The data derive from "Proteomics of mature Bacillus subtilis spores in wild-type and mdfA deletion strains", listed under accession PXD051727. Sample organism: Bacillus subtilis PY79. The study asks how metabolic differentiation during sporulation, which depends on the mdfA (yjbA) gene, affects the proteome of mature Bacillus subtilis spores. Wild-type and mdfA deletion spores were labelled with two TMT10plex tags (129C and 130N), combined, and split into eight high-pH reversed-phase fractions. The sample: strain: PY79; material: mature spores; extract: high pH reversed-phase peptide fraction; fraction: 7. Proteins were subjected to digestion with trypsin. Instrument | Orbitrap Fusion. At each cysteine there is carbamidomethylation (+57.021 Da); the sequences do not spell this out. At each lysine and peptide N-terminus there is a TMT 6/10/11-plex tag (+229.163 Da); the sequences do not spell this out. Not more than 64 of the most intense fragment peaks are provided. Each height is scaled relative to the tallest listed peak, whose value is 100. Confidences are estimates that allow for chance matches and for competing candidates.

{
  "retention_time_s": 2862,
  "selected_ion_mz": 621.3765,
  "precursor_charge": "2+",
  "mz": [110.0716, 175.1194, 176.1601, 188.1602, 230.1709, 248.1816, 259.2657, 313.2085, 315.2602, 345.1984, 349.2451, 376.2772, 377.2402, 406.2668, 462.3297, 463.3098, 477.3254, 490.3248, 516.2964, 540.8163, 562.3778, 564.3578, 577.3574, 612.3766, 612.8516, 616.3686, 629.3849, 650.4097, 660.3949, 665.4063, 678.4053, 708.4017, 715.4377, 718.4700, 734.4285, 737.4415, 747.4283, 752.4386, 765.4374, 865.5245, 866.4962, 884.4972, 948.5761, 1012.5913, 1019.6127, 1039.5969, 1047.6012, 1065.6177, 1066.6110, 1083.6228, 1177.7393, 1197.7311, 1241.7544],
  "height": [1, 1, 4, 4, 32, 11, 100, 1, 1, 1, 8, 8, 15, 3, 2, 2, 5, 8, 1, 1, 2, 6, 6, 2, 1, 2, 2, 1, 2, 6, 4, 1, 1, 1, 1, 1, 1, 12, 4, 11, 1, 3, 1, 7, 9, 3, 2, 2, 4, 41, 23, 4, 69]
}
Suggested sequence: FLSTSTK (99%)
Modified residues: only the fixed ones
Chemical formula: C51[13C]8H98N10[15N]2O16
Calculated monoisotopic mass: 1240.7433 Da
Matched intensity: 46%
Protein match: Large ribosomal subunit protein bL31B (rpmE2, O34967)
Protein's organism: Bacillus subtilis
Measured neutral mass: 1240.738 Da
Residues whose order the peaks leave open: none
Assigned peaks: y1 = 376.28 | y2 = 477.33 | y3 = 564.36 | y4 = 665.41 | y5 = 752.44 | y6 = 865.52 | b1 = 377.24 | b2 = 490.32 | b3 = 577.36 | b4 = 678.41 | b5 = 765.44 | y5-H2O = 734.43 | b4-H2O = 660.39 | b5-H2O = 747.43 | a1 = 349.25 | a2 = 462.33 | a4 = 650.41 | a5 = 737.44 | precursor-H2O++ = 612.38 | precursor = 1241.75 | cleaved tag = 230.17